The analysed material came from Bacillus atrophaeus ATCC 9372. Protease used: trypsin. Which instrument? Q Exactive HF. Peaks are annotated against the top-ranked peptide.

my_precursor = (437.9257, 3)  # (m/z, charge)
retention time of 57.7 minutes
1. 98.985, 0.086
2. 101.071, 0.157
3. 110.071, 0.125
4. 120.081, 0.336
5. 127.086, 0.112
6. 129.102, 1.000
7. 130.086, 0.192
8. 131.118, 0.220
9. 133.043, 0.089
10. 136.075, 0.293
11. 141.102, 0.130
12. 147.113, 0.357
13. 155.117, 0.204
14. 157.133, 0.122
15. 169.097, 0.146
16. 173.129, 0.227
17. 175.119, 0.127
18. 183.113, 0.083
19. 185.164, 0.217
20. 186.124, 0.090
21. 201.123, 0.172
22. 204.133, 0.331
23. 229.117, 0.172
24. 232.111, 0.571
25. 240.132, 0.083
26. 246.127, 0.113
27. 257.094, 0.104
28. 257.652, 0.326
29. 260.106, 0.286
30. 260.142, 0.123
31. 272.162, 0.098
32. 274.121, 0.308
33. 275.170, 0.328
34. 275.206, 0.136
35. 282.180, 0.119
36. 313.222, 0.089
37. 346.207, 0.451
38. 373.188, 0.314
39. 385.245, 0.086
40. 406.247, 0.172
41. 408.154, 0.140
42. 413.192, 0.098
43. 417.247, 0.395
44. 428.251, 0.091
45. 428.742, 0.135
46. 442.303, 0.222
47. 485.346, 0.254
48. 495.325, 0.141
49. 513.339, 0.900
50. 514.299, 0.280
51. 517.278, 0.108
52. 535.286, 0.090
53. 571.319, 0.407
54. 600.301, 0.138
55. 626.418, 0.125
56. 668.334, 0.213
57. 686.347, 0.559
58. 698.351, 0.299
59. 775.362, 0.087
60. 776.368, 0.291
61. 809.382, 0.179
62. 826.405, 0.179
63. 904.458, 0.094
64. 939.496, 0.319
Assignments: 129.102 (y1-H2O), 513.339 (b5), 686.347 (y8), 346.207 (y4), 571.319 (y7), 417.247 (y5), 147.113 (y1), 204.133 (y2), 275.170 (y3), 257.652 (y6++), 514.299 (y6), 485.346 (a5), 442.303 (b4), 668.334 (y8-H2O), 130.086 (y1-NH3), 495.325 (b5-H2O), 626.418 (b6), 272.162 (int SIA), 186.124 (y2-H2O), 385.245 (int LSIA), 240.132 (int PAA)
Sequence: KLSIAIDGPAAAGK - 99%
Formula: C58H102N16O18
Calculated mass: 1310.7558 Da
Bond coverage: 10 of 13
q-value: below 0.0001
Protein match: Cytidylate kinase (cmk, A0ABM5LY80)
Species: Bacillus atrophaeus
Precursor neutral mass: 1310.755 Da